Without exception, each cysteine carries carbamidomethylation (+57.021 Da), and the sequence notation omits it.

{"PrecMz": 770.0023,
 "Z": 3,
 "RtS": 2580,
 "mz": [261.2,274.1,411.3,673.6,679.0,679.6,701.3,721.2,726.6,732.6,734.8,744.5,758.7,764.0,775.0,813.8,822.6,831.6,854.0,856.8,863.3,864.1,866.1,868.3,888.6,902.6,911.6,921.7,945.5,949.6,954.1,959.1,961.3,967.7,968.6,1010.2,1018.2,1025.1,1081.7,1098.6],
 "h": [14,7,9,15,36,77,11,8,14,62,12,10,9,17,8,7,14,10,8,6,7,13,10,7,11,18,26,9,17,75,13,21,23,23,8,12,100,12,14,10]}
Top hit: ICHGDVCRCAEESCSLLNK, secure, 99%
Formula: C90H150N30O33S4
Precursor mass error: -0.6 ppm
Intensity explained: 65%
Bonds covered: 11 of 18
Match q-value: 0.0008
Residues the ladder does not order: G4-D5, C7-E11, S13-C14
What each peak is:
- 1018.2: y17(2+)
- 679.6: b11(2+)
- 949.6: y16(2+)
- 732.6: y18(3+)
- 679.0: y17(3+)
- 911.6: b15(2+)
- 959.1: b16-H2O(2+)
- 902.6: b15-H2O(2+)
- 764.0: parent-H2O(3+)
- 261.2: y2
- 1081.7: b18(2+)
- 744.5: b12(2+)
- 411.3: b3 or y7(2+)
- 868.3: b14(2+)
- 813.8: y13(2+)
- 863.3: y14(2+)
- 274.1: b2

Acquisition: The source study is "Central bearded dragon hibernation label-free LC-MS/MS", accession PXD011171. The sample analysed here came from Pogona vitticeps. The peptides result from digestion with trypsin. The peptides were measured on Orbitrap Fusion Lumos. Expect fragment mass errors of up to 0.5 m/z.